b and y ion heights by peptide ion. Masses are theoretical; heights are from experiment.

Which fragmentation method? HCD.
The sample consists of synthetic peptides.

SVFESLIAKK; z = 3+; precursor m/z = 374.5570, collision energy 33
147.113	52	y1
187.108	40	b2
230.168	3	y4^2
275.208	61	y2
346.245	89	y3
459.329	46	y4
468.282	7	y8^2
572.413	16	y5
659.445	100	y6
788.488	43	y7

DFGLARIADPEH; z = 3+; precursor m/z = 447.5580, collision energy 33
156.077	100	y1
191.590	1	y3^2
249.103	2	y4^2
263.103	10	b2
285.119	6	y2
320.124	5	b3
382.172	32	y3
419.214	1	y7^2
422.737	1	b8^2
454.733	8	y8^2
497.199	2	y4
511.275	5	y9^2
539.786	31	y10^2
568.236	1	y5
613.320	1	y11^2
660.346	1	b6
681.320	1	y6
844.468	1	b8

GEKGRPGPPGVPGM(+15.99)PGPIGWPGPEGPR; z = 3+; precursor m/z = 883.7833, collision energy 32
175.119	12	y1
187.071	1	b2
272.172	2	y2
329.193	18	y3
355.185	7	y7^2
438.738	1	b9^2
448.225	1	y8^2
467.249	4	b10^2
516.783	17	b11^2
528.289	11	b5
555.289	5	y5
565.309	4	b12^2
581.804	7	y11^2
593.820	7	b13^2
610.315	4	y12^2
612.310	10	y6
658.841	41	y13^2
667.338	17	b14^2
682.363	4	b7
709.363	100	y7
732.359	2	y14^2
744.375	9	b16^2
779.416	3	b8
809.396	11	y16^2
849.443	5	b18^2
877.954	2	b19^2
895.442	14	y8
933.490	17	b10
952.464	50	y9
970.994	4	b20^2
984.493	3	y20^2
1032.558	49	b11
1065.548	6	y10
1162.600	29	y11
1186.633	5	b13
1219.622	11	y12
1316.675	48	y13
1333.668	15	b14

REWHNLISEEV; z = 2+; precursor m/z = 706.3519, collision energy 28
118.086	6	y1
247.129	12	y2
286.151	4	b2
362.170	67	b5^2
376.171	3	y3
418.712	100	b6^2
463.203	6	y4
472.230	7	b3
475.254	31	b7^2
518.770	21	b8^2
576.288	3	y5
583.291	28	b9^2
609.289	21	b4
647.812	40	b10^2
723.332	14	b5
803.415	1	y7
836.416	27	b6
940.473	2	y8
949.500	46	b7
1036.532	8	b8
1165.575	12	b9
1294.617	3	b10

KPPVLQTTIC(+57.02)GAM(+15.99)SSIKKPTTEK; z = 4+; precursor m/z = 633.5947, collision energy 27
147.113	4	y1
226.155	2	b2
332.213	4	b6^2
382.737	2	b7^2
422.276	3	b4
433.261	2	b8^2
518.594	11	y14^3
535.360	4	b5
556.288	6	y15^3
633.342	100	y11^2
663.419	3	b6
697.371	25	y13^2
769.408	4	y21^3
777.387	58	y14^2
801.759	2	y22^3
833.929	24	y15^2
865.514	9	b8
884.453	8	y16^2
934.976	6	y17^2
978.598	4	b9

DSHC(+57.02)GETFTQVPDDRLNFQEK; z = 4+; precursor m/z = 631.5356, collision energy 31
147.113	4	y1
276.155	2	y2
340.125	1	b3
421.211	6	y10^3
518.195	4	b9^2
525.272	12	y8^2
551.282	1	y4
582.786	1	y9^2
613.307	3	y15^3
631.312	100	y10^2
680.846	11	y11^2
686.220	3	b6
744.876	7	y12^2
787.268	5	b7
795.400	7	y13^2
934.336	2	b8
1261.617	2	y10